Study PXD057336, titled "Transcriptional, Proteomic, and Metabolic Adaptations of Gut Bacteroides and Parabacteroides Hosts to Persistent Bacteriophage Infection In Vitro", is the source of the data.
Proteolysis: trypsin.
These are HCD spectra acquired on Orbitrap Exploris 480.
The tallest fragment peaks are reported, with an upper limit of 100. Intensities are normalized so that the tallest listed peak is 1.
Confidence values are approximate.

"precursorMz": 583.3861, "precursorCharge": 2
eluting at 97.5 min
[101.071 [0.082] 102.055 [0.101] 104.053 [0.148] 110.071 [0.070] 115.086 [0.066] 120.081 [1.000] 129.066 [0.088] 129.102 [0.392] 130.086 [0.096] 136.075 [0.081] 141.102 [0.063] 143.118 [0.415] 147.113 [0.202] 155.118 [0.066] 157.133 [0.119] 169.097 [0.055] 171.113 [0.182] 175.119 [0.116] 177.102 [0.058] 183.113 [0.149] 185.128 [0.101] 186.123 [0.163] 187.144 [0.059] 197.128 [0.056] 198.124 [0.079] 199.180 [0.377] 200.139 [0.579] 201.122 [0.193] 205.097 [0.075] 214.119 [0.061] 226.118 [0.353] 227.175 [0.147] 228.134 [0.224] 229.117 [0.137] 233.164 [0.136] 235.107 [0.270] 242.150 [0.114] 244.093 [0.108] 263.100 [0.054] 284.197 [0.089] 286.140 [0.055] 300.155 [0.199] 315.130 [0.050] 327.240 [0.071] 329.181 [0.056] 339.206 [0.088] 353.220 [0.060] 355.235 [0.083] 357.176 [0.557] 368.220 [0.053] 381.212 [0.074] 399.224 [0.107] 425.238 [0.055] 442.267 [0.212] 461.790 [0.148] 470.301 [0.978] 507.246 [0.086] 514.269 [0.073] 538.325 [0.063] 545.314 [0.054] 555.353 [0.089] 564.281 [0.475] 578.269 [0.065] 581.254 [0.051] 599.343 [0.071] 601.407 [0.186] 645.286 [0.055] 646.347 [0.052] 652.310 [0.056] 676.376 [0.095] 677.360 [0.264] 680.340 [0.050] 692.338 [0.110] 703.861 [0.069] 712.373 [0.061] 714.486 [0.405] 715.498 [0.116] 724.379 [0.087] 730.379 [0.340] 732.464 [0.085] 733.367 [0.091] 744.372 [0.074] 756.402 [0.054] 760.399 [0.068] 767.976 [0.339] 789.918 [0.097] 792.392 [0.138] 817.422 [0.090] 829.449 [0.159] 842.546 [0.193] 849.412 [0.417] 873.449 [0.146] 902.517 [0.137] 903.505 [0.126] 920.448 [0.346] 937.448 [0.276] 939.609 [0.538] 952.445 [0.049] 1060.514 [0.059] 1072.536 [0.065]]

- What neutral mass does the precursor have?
  Computed: 1164.758 Da. Method: (m/z − 1.00728) × 2.

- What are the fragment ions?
  175.119 = y1 +R, 601.407 = y5, 714.486 = y6 +L, 842.546 = y7 +Q, 939.609 = y8 +P, 470.301 = y8++, 227.175 = b2 +IL, 461.790 = y8-NH3++, 199.180 = a2, 101.071 = imm(Q)

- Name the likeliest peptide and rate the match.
  ILPQLTLLVR (99%)
Apparently also in the isolation window: IKVEEMVAGDIGC[Carbamidomethyl]TVK, 3+, precursor 583.63. Ions: 147.113 = y1, 564.281 = y5, 599.343 = b5, 730.379 = b6, 792.392 = y7, 829.449 = b7, 849.412 = y8, 920.448 = y9, 1072.536 = b10